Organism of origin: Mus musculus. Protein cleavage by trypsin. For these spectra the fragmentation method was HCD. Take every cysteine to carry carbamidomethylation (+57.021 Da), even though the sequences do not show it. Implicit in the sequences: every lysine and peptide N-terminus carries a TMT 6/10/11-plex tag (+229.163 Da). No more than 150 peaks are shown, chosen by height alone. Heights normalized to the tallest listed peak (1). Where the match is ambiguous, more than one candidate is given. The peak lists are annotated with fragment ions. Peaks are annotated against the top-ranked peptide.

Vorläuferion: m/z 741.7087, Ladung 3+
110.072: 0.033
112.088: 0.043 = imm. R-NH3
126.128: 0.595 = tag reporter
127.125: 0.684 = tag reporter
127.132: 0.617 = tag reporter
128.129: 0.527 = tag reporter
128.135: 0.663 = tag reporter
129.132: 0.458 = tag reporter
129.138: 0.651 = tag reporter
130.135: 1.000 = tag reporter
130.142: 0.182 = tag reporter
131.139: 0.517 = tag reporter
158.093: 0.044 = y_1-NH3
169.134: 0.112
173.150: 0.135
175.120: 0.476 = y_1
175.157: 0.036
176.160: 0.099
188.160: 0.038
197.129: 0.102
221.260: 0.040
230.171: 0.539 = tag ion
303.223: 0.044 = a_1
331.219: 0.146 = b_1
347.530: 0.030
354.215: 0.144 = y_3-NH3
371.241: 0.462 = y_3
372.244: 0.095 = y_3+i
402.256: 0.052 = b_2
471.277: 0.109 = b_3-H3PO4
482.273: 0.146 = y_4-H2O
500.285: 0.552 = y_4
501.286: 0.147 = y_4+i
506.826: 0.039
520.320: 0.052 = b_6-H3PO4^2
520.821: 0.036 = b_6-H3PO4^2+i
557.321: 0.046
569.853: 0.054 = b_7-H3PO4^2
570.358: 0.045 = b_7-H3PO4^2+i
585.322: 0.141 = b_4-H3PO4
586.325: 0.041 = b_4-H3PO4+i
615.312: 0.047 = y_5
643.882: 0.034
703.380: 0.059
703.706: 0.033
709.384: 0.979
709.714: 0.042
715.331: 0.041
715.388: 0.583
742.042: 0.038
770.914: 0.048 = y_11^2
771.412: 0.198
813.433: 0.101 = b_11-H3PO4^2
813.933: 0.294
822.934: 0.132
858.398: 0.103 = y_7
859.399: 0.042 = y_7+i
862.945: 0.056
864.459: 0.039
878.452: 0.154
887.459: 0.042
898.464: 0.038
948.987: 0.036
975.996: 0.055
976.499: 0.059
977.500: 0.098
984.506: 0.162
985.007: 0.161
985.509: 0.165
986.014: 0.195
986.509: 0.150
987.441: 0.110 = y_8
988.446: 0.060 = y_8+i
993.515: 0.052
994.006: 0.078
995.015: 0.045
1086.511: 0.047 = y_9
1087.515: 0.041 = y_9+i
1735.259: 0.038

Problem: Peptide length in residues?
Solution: It contains 15 residues.

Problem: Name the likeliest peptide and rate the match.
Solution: TAS[Phospho]NPKVENEDEPVR
Chance of being right: 99%
Other candidates: none in contention

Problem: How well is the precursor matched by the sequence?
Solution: The mass error is +2.6 ppm, as the calculated m/z is 741.7068.